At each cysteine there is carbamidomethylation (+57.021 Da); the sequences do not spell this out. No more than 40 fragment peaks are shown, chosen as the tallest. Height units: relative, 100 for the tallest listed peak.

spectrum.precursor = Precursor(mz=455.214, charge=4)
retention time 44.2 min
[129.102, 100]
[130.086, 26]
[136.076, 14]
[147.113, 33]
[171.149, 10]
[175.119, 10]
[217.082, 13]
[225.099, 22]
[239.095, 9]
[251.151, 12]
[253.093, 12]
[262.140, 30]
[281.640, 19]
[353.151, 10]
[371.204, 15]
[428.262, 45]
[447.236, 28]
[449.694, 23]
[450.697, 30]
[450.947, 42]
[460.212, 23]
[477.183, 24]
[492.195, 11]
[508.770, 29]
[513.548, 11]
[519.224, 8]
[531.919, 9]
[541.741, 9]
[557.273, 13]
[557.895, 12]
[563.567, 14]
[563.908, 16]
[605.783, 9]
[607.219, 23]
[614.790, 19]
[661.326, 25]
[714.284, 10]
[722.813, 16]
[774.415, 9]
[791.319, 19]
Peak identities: 129.102 [y1-H2O] | 130.086 [y1-NH3] | 136.076 [imm Y] | 147.113 [y1] | 225.099 [b2] | 239.095 [b4++] | 353.151 [b6++] | 477.183 [b4] | 531.919 [y13+++] | 557.273 [y9++] | 605.783 [y10-H2O++] | 614.790 [y10++] | 774.415 [y6]
Shortlist: {"SHHDIDSDHAQHYKK": "90%"}
Modified residues: none; Share of listed intensity explained: 36%; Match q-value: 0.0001; Source protein: Protein transport protein SEC23 (SEC23, P15303); Taxon: Saccharomyces cerevisiae; Precursor neutral mass: 1816.827 Da

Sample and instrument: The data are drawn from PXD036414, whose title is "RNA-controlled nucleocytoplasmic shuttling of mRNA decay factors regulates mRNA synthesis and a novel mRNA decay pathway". Taxonomy: Saccharomyces cerevisiae. Conditions of this sample: treatment: anti-FLAG pull-down (bait Xrn1-FLAG); extract: SDS-PAGE in-gel tryptic digest. The protease here was trypsin. Acquired on Q Exactive with HCD.